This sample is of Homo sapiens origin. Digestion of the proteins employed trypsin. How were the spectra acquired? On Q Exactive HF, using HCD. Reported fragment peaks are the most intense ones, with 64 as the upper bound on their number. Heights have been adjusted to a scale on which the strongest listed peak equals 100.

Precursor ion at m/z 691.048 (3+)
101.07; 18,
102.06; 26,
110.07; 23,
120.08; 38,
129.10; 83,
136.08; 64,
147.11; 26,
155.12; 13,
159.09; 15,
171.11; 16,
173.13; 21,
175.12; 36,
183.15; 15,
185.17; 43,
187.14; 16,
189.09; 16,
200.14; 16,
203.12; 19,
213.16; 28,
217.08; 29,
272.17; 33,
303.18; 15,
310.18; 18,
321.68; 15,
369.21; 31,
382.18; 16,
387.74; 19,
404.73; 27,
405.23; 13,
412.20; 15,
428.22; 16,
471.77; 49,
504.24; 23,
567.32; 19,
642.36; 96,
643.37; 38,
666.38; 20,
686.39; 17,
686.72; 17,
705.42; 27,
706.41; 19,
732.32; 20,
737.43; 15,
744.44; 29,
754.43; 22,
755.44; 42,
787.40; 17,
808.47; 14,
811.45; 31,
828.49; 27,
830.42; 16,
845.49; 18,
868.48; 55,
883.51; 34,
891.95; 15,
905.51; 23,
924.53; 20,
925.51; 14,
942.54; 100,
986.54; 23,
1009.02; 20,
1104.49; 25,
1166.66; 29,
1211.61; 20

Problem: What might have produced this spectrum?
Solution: VLAKPHQMPWQLPLEQR
Conf.: firm

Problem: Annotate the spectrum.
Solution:
642.36 → y(5)
185.17 → a(2)
755.44 → y(6)
175.12 → y(1)
883.51 → y(7)
369.21 → y(6)-H2O++
811.45 → b(14)-H2O++
213.16 → b(2)
102.06 → imm E
986.54 → y(16)++
905.51 → b(8)
110.07 → imm H
387.74 → b(7)++
101.07 → imm Q
830.42 → y(13)++
321.68 → y(5)++
159.09 → imm W
412.20 → internal PWQ
737.43 → y(6)-H2O
303.18 → y(2)

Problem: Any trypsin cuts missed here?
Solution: There are none.

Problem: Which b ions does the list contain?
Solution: b2, b7 and b8.